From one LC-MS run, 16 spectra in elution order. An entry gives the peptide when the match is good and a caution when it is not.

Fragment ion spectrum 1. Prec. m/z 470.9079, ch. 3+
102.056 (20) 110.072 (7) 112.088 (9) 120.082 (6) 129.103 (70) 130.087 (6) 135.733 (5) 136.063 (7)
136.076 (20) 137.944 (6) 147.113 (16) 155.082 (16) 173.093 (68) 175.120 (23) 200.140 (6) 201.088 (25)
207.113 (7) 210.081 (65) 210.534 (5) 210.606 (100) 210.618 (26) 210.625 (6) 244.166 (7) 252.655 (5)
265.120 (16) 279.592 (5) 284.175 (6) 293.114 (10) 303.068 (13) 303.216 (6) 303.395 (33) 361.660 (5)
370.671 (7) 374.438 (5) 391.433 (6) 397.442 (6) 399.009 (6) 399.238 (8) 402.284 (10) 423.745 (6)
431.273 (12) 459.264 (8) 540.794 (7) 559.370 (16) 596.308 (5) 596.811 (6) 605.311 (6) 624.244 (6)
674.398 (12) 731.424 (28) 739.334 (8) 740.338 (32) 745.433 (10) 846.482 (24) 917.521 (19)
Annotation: {"y1": 175.12, "y2": 303.22, "y3": 431.27, "y4": 559.37, "y5": 674.40, "y6": 745.43, "y7": 846.48, "y7^2": 423.75, "y8": 917.52, "y8^2": 459.26, "y9^2": 540.79, "b2": 201.09, "y10-H2O^2": 596.31, "a2": 173.09, "imm(E)": 102.06, "imm(R-NH3)": 112.09, "imm(Y)": 136.08, "y10-H2O^2+i": 596.81}
Ranking:
* AEEYATADKQKR at M+1: very high, 99%

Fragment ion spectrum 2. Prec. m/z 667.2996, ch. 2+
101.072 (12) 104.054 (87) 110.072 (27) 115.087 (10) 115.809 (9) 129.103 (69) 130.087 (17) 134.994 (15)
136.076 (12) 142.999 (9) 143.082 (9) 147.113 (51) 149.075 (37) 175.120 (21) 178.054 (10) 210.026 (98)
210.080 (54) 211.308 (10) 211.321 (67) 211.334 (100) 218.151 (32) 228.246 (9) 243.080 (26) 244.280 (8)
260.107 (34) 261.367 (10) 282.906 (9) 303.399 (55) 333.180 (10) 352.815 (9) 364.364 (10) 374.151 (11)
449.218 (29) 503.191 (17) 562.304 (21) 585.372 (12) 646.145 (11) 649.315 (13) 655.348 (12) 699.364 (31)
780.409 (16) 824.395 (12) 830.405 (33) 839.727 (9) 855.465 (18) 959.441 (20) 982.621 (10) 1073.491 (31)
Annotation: {"y1": 147.11, "y2": 218.15, "y4": 449.22, "y5": 562.30, "y6": 699.36, "y7": 830.41, "y8": 959.44, "y9": 1073.49, "b2": 260.11, "b3": 374.15, "b4": 503.19, "y1-H2O": 129.10, "y1-NH3": 130.09, "b2-NH3": 243.08, "imm(Q)": 101.07, "imm(M)": 104.05, "imm(H)": 110.07}
Ranking:
* MQNEMHLC[Carbamidomethyl]AAK at M+1: very high, 99%

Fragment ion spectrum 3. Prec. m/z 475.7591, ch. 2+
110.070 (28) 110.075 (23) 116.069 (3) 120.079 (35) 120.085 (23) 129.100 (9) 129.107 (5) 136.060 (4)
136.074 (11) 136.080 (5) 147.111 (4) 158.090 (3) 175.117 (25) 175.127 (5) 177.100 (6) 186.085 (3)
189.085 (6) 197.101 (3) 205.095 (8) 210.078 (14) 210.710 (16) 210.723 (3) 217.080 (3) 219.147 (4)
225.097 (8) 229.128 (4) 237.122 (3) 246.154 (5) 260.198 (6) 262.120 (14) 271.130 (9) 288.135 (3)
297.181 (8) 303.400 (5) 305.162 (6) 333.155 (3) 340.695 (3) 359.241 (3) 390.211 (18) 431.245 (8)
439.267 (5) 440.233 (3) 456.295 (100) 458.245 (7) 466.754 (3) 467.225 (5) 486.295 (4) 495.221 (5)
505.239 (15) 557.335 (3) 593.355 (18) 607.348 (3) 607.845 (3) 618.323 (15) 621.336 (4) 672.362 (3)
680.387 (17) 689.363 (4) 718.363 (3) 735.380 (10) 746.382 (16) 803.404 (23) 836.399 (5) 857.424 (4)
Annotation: {"y1": 175.12, "y2": 246.15, "y3": 359.24, "y4": 456.30, "y5": 593.36, "y5^2": 297.18, "y6": 680.39, "y6^2": 340.70, "b2": 271.13, "b4": 495.22, "y1-NH3": 158.09, "y2-NH3": 229.13, "y4-NH3": 439.27, "a4": 467.23, "parent-H2O^2": 466.75, "imm(H)": 110.07}
Ranking:
* [Formyl]-ELSHPIAR: high, 85%

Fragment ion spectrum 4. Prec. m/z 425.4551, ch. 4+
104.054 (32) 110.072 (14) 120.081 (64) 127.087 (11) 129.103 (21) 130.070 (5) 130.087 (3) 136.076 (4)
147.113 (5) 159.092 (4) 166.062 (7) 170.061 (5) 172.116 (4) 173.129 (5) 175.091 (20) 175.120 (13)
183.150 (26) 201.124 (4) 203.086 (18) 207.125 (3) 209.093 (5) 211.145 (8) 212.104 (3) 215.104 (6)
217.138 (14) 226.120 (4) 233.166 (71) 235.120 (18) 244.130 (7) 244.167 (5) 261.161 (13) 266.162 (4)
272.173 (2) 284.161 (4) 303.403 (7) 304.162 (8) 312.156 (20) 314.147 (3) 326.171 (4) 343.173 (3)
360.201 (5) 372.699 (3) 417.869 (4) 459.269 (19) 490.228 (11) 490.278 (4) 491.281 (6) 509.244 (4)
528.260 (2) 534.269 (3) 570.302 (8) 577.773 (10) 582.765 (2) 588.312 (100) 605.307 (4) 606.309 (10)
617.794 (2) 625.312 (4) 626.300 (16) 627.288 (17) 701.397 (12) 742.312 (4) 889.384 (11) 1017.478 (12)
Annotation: {"y1": 175.12, "y2": 304.16, "y4": 490.23, "y5": 627.29, "y5^2": 314.15, "y6": 742.31, "y7": 889.38, "y8": 1017.48, "y8^2": 509.24, "y9^2": 577.77, "y10^2": 626.30, "y10^3": 417.87, "b2": 203.09, "a2": 175.09, "int(HKFD)": 528.26, "int(PHKFD)": 625.31, "imm(M)": 104.05, "imm(H)": 110.07, "imm(F)": 120.08}
Ranking:
* MAMIPHKFDHGEER at M+1: very high, 99%

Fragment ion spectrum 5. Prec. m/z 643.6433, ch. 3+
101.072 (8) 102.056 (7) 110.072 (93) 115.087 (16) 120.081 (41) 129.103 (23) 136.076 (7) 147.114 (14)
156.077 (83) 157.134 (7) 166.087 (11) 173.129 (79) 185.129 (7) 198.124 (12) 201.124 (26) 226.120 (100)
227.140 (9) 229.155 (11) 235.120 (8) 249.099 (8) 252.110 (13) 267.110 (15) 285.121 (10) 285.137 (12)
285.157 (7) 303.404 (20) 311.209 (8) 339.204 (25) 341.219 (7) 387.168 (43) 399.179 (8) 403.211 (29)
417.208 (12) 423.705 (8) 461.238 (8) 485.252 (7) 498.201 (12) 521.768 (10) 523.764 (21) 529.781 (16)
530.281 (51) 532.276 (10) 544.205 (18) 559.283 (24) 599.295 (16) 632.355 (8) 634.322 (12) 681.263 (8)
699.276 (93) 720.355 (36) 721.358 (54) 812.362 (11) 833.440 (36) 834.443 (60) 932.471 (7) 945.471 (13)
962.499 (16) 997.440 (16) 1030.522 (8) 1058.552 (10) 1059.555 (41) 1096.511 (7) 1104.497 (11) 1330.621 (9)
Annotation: {"y1": 156.08, "y2": 285.12, "y6": 699.28, "y7": 812.36, "y9": 997.44, "y10": 1096.51, "y12": 1330.62, "b2": 201.12, "b4": 485.25, "b5": 599.30, "b7^2": 417.21, "b8": 932.47, "b9^2": 523.76, "b10^2": 559.28, "y2-H2O": 267.11, "y6-H2O": 681.26, "a2": 173.13, "int(AL-CO)": 157.13, "int(AL)": 185.13, "int(PH)": 235.12, "int(HN)": 252.11, "int(FH)": 285.14, "int(VNA)": 285.16, "int(FHN)": 399.18, "int(PD[Dehydrated]GYE)": 544.21, "int(PHVNAL)": 632.36, "imm(E)": 102.06, "imm(H)": 110.07, "imm(F)": 120.08, "imm(Y)": 136.08}
Ranking:
* SLFHNPHVNALPD[Dehydrated]GYEH: moderate, 65%
* SLFHNPHVNALPDGYE[Dehydrated]H: very low, 25%

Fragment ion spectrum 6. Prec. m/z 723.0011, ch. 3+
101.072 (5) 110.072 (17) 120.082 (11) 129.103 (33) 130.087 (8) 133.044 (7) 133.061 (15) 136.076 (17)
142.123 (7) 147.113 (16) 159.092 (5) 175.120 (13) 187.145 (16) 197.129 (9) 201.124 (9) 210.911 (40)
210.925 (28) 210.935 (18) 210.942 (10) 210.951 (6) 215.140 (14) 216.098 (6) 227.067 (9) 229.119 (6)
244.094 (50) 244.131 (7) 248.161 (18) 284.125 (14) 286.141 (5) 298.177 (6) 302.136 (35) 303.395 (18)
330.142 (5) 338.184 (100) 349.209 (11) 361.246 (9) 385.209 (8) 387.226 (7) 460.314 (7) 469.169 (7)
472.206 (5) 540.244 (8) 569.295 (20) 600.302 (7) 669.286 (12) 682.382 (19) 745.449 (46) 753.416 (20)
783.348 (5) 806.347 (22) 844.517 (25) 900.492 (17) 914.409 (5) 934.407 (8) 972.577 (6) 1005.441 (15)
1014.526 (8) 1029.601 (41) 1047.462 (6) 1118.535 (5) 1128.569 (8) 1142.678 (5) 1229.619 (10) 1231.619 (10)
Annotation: {"y1": 175.12, "y2": 338.18, "y4": 540.24, "y5": 669.29, "y6": 806.35, "y7": 934.41, "y8": 1005.44, "y9": 1118.54, "y12^2": 783.35, "b2": 244.09, "b4": 472.21, "b5": 600.30, "b8": 1047.46, "b15^2": 914.41, "b2-NH3": 227.07, "a2": 216.10, "int(HESD)": 469.17, "imm(Q)": 101.07, "imm(H)": 110.07, "imm(C(cam))": 133.04, "imm(Y)": 136.08, "imm(W)": 159.09}
Ranking:
* DQLDKWTC[Carbamidomethyl]IAQHESDYR at M+2: very high, 99%

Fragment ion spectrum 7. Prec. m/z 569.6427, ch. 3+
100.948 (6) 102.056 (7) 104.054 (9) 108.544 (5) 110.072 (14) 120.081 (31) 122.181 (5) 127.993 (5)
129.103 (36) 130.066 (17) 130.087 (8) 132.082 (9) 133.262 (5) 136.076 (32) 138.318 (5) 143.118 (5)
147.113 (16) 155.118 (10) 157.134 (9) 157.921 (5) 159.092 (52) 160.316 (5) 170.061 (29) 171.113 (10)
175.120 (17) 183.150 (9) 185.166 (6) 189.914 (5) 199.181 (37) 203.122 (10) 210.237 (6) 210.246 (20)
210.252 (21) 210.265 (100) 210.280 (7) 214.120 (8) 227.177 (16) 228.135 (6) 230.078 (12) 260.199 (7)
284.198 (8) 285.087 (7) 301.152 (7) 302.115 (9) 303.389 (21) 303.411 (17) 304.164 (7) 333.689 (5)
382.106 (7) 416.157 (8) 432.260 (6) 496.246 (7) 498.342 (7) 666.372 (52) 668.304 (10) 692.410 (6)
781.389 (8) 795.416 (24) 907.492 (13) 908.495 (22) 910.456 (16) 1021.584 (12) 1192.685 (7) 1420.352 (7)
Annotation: {"y1": 147.11, "y3": 432.26, "y5": 666.37, "y5^2": 333.69, "y6": 795.42, "y7": 908.50, "y8": 1021.58, "b2": 302.12, "b3": 416.16, "y1-H2O": 129.10, "y1-NH3": 130.09, "b6-NH3": 668.30, "b7-NH3": 781.39, "int(GLL)": 284.20, "imm(E)": 102.06, "imm(H)": 110.07, "imm(W)": 159.09}
Ranking:
* WDNVGLLIEPHREK at M+1: very high, 99%

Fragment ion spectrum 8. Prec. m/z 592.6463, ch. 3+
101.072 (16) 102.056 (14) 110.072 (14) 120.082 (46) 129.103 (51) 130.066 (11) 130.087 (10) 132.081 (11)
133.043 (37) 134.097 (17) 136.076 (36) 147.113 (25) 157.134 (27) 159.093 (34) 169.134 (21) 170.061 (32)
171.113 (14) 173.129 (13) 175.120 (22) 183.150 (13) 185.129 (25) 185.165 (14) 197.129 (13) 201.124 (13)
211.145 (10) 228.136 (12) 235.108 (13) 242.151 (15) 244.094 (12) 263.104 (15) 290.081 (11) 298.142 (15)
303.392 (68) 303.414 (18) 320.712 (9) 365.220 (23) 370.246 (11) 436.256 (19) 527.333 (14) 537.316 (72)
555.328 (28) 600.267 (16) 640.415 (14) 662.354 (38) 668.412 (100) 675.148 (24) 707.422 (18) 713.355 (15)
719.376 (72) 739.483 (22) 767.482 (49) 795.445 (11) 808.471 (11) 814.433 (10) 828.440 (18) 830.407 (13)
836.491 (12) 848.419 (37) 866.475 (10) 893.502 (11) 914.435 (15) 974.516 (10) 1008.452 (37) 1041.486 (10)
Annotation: {"y1": 147.11, "y3": 365.22, "y4": 436.26, "y6": 662.35, "y7": 719.38, "y8": 848.42, "y9": 1008.45, "b2": 171.11, "b5": 555.33, "b6": 668.41, "b7": 767.48, "y1-H2O": 129.10, "y1-NH3": 130.09, "y2-NH3": 201.12, "y8-H2O": 830.41, "b5-H2O": 537.32, "a5": 527.33, "a6": 640.42, "a7": 739.48, "int(C[Carbamidomethyl]E)": 290.08, "int(PEA)": 298.14, "imm(E)": 102.06, "imm(F)": 120.08, "imm(C(cam))": 133.04}
Ranking:
* GLREVLVC[Carbamidomethyl]EGPEAFAK at M+1: very high, 99%

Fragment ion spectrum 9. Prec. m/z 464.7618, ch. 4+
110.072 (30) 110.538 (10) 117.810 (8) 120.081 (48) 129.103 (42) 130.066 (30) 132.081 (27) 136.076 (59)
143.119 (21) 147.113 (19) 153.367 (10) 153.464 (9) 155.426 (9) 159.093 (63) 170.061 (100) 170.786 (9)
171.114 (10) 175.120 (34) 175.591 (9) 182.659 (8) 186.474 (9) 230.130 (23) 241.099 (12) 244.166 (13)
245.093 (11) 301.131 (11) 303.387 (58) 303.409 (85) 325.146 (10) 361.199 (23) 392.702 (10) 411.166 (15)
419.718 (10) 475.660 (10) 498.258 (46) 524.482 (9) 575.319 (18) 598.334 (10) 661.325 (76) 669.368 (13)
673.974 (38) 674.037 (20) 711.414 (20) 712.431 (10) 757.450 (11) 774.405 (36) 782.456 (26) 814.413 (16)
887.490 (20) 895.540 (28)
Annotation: {"y1": 175.12, "y2": 361.20, "y3": 498.26, "y4": 661.33, "y5": 774.41, "y6": 887.49, "b8-NH3^2": 419.72, "a2": 230.13, "imm(H)": 110.07, "imm(Y)": 136.08, "imm(W)": 159.09}
Ranking:
* WAVSRPTGILIYHWR at M+1: high, 90%

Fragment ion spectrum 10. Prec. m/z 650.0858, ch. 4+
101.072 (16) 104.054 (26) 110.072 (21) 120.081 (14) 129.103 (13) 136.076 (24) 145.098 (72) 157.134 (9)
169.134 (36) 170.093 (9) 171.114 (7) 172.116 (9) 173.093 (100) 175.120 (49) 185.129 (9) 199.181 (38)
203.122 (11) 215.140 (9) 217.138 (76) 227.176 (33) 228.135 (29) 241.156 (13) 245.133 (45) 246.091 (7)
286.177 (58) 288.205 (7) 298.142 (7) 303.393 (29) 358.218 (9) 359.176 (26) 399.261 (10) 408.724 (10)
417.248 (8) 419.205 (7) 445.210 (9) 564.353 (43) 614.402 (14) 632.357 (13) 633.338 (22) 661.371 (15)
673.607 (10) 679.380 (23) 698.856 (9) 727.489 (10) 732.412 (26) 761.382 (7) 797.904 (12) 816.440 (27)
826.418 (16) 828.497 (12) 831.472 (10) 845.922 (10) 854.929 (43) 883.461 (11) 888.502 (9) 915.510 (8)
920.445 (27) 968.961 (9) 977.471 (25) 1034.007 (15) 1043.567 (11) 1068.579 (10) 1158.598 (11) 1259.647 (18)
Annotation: {"y1": 175.12, "y2": 288.21, "y4": 564.35, "y5": 679.38, "y6": 816.44, "y6^2": 408.72, "y7": 915.51, "y8": 1043.57, "y9": 1158.60, "y10": 1259.65, "y11^2": 698.86, "y13^2": 797.90, "y14^2": 826.42, "y15^2": 854.93, "y16^2": 920.45, "y17^2": 977.47, "y18^2": 1034.01, "b2": 173.09, "b3": 286.18, "b4": 399.26, "y5-H2O": 661.37, "y15-H2O^2": 845.92, "y17-NH3^2": 968.96, "a2": 145.10, "int(AI-CO)": 157.13, "int(AI)": 185.13, "int(IL-CO)": 199.18, "int(LM-CO)": 217.14, "int(IL)": 227.18, "int(LN)": 228.14, "int(LM)": 245.13, "int(NM)": 246.09, "int(ILM)": 358.22, "int(MLN)": 359.18, "imm(Q)": 101.07, "imm(M)": 104.05, "imm(H)": 110.07, "imm(Y)": 136.08}
Ranking:
* TAILMLNMGGPTHTDQVHDYLLR at M+1: very high, 99%

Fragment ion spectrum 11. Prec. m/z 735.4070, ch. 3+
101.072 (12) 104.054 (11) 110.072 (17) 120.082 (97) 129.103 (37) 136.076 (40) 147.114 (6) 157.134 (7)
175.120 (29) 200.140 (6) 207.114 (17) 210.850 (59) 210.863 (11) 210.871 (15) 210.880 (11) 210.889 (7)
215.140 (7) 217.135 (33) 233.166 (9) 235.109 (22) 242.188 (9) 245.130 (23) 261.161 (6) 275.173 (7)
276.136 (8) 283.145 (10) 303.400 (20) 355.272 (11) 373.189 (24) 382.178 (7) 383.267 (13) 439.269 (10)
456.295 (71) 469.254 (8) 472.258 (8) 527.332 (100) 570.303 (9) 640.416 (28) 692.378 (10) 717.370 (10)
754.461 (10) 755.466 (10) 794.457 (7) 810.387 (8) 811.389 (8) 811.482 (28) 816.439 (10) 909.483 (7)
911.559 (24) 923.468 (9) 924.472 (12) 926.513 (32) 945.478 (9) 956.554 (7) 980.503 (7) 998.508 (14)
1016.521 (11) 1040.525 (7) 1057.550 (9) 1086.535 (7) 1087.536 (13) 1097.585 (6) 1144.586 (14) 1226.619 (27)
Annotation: {"y1": 175.12, "y4": 456.30, "y5": 527.33, "y6": 640.42, "y7": 754.46, "y8": 811.48, "y9": 926.51, "y10": 1057.55, "y11": 1144.59, "y18^2": 924.47, "b2": 242.19, "b3": 355.27, "b7": 755.47, "b9": 911.56, "y4-NH3": 439.27, "y8-NH3": 794.46, "y9-NH3": 909.48, "y10-NH3": 1040.53, "int(FS-CO)": 207.11, "int(FS)": 235.11, "imm(M)": 104.05, "imm(F)": 120.08}
Ranking:
* LKLIATDGVFSMDGNIAPLAR at M+2: very high, 99%

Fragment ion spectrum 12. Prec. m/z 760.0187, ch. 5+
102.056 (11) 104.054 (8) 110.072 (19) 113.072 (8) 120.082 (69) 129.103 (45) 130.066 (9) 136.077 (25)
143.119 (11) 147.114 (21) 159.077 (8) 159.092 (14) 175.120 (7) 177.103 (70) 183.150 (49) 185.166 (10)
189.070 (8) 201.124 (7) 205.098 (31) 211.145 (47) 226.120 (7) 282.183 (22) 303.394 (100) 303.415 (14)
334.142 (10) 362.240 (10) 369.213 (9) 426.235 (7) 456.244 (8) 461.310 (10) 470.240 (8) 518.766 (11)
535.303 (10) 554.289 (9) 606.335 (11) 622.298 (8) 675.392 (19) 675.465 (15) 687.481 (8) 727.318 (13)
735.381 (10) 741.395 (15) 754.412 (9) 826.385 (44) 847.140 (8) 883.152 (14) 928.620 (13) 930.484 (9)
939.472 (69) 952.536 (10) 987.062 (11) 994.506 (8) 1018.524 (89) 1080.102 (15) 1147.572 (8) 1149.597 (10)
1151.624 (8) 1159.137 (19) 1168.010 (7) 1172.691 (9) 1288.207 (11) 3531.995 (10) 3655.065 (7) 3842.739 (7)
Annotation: {"y1": 147.11, "y3": 362.24, "y4": 461.31, "y6": 687.48, "y8": 928.62, "y10": 1172.69, "y17^2": 987.06, "y18^2": 1080.10, "y20^2": 1159.14, "y26^3": 952.54, "b2": 205.10, "b3": 334.14, "b7": 727.32, "b8": 826.39, "b9": 939.47, "b9^2": 470.24, "b10^2": 518.77, "y1-H2O": 129.10, "b10-H2O": 1018.52, "a2": 177.10, "int(AS)": 159.08, "int(IP-CO)": 183.15, "int(IP)": 211.15, "int(PLA)": 282.18, "int(PLAS)": 369.21, "int(PLASG)": 426.24, "imm(E)": 102.06, "imm(H)": 110.07, "imm(F)": 120.08, "imm(Y)": 136.08, "imm(W)": 159.09}
Ranking:
* GFEAGQHVIPLASGLGTWTTHAVYKEDQLLIVSKK at M+2: high, 90%

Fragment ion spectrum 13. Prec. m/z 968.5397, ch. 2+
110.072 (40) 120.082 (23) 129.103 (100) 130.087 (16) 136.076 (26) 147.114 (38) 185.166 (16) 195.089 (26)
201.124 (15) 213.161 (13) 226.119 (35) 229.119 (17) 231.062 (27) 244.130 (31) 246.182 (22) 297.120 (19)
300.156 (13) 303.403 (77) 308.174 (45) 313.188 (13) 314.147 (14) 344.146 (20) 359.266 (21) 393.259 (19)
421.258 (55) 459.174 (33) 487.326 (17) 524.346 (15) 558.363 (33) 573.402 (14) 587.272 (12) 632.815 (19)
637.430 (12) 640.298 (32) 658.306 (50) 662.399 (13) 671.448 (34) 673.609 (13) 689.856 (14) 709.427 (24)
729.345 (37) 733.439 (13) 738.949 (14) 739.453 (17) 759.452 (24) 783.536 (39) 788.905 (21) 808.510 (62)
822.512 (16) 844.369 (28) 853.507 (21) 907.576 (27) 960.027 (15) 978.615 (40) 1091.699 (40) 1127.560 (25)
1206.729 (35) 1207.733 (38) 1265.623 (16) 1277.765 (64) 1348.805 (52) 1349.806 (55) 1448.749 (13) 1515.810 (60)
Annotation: {"y1": 147.11, "y2": 246.18, "y3": 359.27, "y4": 487.33, "y5": 558.36, "y6": 671.45, "y7": 808.51, "y8": 907.58, "y9": 978.62, "y10": 1091.70, "y11": 1206.73, "y12": 1277.77, "y13": 1348.81, "y14^2": 738.95, "b2": 231.06, "b3": 344.15, "b4": 459.17, "b5": 587.27, "b6": 658.31, "b7": 729.35, "b8": 844.37, "b11": 1127.56, "b12^2": 632.82, "b14": 1448.75, "b15^2": 788.91, "y1-H2O": 129.10, "y1-NH3": 130.09, "b6-H2O": 640.30, "int(IV-CO)": 185.17, "int(DL-CO)": 201.12, "int(IV)": 213.16, "int(DL)": 229.12, "int(DK)": 244.13, "int(ADL)": 300.16, "int(AVH)": 308.17, "int(LAQ)": 313.19, "int(LAVH)": 421.26, "imm(H)": 110.07, "y14^2+i": 739.45, "y11+i": 1207.73, "y13+i": 1349.81}
Ranking:
* DDLDKAADLAVHLAQIVK at M+1: very high, 99%

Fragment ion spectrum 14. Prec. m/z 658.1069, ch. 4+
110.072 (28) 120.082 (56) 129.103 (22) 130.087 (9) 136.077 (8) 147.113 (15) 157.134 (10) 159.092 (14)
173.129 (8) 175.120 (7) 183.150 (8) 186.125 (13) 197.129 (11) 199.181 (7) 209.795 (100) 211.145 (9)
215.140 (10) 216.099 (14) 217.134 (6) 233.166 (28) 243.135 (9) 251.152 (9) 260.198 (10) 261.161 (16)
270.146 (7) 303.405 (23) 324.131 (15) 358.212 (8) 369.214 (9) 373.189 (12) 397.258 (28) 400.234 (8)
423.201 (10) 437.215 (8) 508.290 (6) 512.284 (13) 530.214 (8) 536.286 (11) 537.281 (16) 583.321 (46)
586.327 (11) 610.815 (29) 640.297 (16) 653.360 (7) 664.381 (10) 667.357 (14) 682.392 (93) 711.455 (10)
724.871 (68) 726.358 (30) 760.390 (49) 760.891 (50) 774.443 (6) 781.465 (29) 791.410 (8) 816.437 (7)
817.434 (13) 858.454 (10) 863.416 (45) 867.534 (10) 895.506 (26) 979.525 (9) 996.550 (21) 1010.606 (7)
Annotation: {"y1": 147.11, "y2": 260.20, "y3": 397.26, "y4": 512.28, "y5": 583.32, "y6": 682.39, "y7": 781.47, "y7^3": 261.16, "y8": 895.51, "y9": 996.55, "b4": 400.23, "b7": 726.36, "b8": 863.42, "b10^2": 537.28, "b11^2": 610.82, "b12^2": 667.36, "b13^2": 724.87, "b14^2": 760.39, "y1-H2O": 129.10, "y1-NH3": 130.09, "y6-H2O": 664.38, "y9-NH3": 979.53, "b16-H2O^2": 858.45, "parent-H2O^4": 653.36, "int(PL-CO)": 183.15, "int(LT-H2O)": 197.13, "int(PL)": 211.15, "int(LT)": 215.14, "int(TN)": 216.10, "int(HL)": 251.15, "int(ATP)": 270.15, "int(ADH)": 324.13, "int(PLF)": 358.21, "int(VADH)": 423.20, "int(ADHL)": 437.22, "int(PLFID)": 586.33, "imm(H)": 110.07, "imm(F)": 120.08, "b14^2+i": 760.89}
Ranking:
* RAATPNDHPLFIDALTNVVADHLK at M+1: very high, 99%

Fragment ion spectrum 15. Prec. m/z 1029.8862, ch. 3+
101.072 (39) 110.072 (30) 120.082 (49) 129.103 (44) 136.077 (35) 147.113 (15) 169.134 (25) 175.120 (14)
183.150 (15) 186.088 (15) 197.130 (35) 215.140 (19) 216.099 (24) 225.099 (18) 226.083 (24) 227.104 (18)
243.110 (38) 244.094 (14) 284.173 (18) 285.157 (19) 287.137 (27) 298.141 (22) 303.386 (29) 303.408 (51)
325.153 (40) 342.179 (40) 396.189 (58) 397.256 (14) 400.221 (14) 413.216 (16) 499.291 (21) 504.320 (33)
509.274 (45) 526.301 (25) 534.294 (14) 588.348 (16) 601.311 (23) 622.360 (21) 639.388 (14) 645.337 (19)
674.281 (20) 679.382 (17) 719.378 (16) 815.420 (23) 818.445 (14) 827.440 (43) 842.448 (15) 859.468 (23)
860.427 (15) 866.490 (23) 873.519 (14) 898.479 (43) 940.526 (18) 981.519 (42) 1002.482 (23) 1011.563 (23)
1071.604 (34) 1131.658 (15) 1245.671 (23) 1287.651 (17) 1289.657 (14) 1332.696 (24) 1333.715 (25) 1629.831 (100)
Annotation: {"y1": 147.11, "y2": 284.17, "y3": 397.26, "y8": 827.44, "y9": 898.48, "y10": 1011.56, "y12": 1245.67, "y13": 1332.70, "y16": 1629.83, "y16^2": 815.42, "b2": 243.11, "b3": 342.18, "b4": 413.22, "b5": 526.30, "b6": 639.39, "b8": 859.47, "y1-H2O": 129.10, "b2-H2O": 225.10, "b2-NH3": 226.08, "b3-NH3": 325.15, "b4-NH3": 396.19, "b5-NH3": 509.27, "b6-NH3": 622.36, "b7-NH3": 679.38, "b8-NH3": 842.45, "b9-H2O": 940.53, "a1": 101.07, "int(VP-CO)": 169.13, "int(GQ)": 186.09, "int(VP)": 197.13, "int(LT)": 215.14, "int(PE)": 227.10, "int(NVA)": 285.16, "int(TGQ)": 287.14, "int(PEA)": 298.14, "int(LTGQ)": 400.22, "imm(H)": 110.07, "imm(F)": 120.08, "imm(Y)": 136.08}
Ranking:
* QNVALLGYVLTGQVPEASSFLASNSAALHK at M+2: high, 95%

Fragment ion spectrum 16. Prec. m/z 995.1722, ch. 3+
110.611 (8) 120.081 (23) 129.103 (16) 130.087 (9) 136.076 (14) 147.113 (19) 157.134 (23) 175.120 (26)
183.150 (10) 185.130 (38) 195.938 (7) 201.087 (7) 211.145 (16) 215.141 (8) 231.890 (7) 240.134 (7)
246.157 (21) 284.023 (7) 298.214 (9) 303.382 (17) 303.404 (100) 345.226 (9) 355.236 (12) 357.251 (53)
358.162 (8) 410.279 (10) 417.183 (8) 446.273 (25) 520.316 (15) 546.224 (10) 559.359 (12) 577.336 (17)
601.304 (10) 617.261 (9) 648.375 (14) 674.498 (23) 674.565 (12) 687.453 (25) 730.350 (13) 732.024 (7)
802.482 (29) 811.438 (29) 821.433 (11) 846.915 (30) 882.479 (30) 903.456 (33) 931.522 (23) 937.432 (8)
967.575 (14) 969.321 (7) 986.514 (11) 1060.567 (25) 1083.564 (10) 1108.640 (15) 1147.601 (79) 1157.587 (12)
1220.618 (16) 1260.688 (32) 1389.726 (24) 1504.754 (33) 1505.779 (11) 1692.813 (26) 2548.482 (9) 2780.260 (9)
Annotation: {"y1": 147.11, "y3": 357.25, "y4": 520.32, "y5": 577.34, "y6": 648.38, "y7": 811.44, "y8": 882.48, "y10": 1108.64, "b17^2": 937.43, "y1-H2O": 129.10, "y1-NH3": 130.09, "b2-H2O": 240.13, "int(LLA)": 298.21, "imm(F)": 120.08, "imm(Y)": 136.08}
Ranking:
* KEPNDEGNITEADFAELLLAYAGYPLK at M+2: high, 90%

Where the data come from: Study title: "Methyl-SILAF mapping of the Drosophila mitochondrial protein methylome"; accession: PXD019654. Organism: Drosophila melanogaster. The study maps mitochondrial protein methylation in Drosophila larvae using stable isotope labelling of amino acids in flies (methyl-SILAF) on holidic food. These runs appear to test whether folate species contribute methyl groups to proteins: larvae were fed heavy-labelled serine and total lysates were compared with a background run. Proteolysis: trypsin. Fragmentation was carried out by HCD.